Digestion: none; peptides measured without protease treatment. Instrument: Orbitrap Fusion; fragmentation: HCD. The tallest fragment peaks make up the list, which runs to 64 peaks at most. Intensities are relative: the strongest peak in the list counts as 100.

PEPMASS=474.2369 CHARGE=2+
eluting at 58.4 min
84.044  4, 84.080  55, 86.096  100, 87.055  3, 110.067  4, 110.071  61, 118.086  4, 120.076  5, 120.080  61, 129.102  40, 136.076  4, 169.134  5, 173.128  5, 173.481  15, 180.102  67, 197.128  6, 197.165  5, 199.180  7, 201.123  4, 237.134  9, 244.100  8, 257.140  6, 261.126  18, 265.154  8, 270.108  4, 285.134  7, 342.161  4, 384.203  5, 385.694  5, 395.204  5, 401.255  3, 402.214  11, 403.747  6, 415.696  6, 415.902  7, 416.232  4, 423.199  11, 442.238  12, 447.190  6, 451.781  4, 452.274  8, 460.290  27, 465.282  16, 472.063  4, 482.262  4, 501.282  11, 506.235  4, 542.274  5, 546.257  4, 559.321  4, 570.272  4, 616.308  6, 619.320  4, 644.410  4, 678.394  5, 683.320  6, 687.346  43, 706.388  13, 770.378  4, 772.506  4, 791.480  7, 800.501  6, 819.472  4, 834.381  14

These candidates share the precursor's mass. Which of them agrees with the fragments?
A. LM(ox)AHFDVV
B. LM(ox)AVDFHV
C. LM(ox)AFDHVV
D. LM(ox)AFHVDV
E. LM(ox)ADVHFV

Answer: E

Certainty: 99%
Peak assignments: {"immonium L/I": 86.096, "immonium H": 110.071, "immonium F": 120.080, "y6": 687.346, "b2": 261.126, "y7": 834.381, "prec-CH4SO++": 442.238, "y4": 501.282, "internal ADVH": 423.199, "y3": 402.214, "internal VH": 237.134, "y2": 265.154, "internal HF": 285.134, "b4": 447.190, "b7++": 415.696, "b2-CH4SO": 197.128, "internal HF-CO": 257.140, "b6": 683.320, "y5": 616.308, "y3-H2O": 384.203, "y1": 118.086, "b6++": 342.161, "y7-CH4SO": 770.378, "b5-CH4SO": 482.262, "b5": 546.257, "b6-CH4SO": 619.320}